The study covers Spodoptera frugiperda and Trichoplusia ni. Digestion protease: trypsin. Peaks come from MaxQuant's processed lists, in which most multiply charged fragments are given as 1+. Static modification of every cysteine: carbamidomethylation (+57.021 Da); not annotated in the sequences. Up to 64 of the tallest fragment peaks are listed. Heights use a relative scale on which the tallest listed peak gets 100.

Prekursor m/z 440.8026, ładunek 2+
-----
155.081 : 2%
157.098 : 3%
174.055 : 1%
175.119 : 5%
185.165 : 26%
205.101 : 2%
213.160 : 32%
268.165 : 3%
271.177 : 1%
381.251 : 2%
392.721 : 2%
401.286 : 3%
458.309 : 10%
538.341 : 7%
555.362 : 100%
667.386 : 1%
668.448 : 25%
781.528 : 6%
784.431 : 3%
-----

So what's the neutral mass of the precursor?
With 1.00728 as the proton mass, (m/z − 1.00728) × 2 = 879.591 Da.

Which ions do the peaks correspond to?
| m/z | ion |
|---|---|
| 175.12 | y1 +R |
| 401.29 | y3 +IL |
| 458.31 | y4 +G |
| 555.36 | y5 +P |
| 668.45 | y6 +L |
| 781.53 | y7 +L |
| 213.16 | b2 +VL |
| 271.18 | y2-NH3 |
| 538.34 | y5-NH3 |
| 185.17 | a2 |
| 155.08 | PG internal |
| 268.17 | LPG internal |
| 381.25 | LLPG internal |

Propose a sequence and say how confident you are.
1. VLLPGILR (secure, 99%)

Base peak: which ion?
m/z 555.362, ion y5, the last 5 residues (PGILR), charge 1+.

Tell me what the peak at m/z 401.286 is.
The peak at m/z 401.286 comes from y3, that is, the last 3 residues (ILR), charge 1+.

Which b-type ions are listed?
b2.